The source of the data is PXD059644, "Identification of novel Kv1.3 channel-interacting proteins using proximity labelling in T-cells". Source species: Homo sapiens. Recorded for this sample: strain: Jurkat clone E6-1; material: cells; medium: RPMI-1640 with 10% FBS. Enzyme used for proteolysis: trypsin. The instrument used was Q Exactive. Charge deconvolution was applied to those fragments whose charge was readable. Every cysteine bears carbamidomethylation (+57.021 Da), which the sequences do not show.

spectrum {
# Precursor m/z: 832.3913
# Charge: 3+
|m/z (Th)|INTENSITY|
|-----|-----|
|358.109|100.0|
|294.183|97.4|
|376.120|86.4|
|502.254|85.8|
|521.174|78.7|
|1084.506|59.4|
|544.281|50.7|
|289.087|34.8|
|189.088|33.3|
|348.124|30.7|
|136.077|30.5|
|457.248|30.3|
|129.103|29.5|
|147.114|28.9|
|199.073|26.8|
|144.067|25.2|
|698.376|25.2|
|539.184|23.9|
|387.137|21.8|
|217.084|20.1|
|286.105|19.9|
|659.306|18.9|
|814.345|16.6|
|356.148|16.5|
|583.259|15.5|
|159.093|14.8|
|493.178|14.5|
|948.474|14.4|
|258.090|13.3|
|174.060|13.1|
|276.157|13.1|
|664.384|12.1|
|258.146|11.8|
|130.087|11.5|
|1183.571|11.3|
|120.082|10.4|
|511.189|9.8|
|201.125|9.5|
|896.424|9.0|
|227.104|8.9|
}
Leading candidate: DTSSEEVNLSHIVPCEPVPEEK, highly likely
Elemental formula: C105H167N27O41S
Monoisotopic mass: 2494.1533 Da
Precursor mass error: -0.5 ppm
Bond coverage: 7 of 21
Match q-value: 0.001
Species: Homo sapiens
Precursor neutral mass: 2494.152 Da
Order not fixed by the main ion series: D1-T2, S3-I12, P14-E16, P17-V18, P19-E20
Peaks accounted for: 147.11 is y_1, 276.16 is y_2, 502.25 is y_4, 698.38 is y_6, 1084.51 is y_9, 1183.57 is y_10, 217.08 is b_2, 129.10 is y_1-H2O, 130.09 is y_1-NH3, 258.15 is y_2-H2O, 199.07 is b_2-H2O, 286.11 is b_3-H2O, 189.09 is a_2, 294.18 is PVP internal, 356.15 is PEE internal, 387.14 is PCE internal, 583.26 is PCEPV internal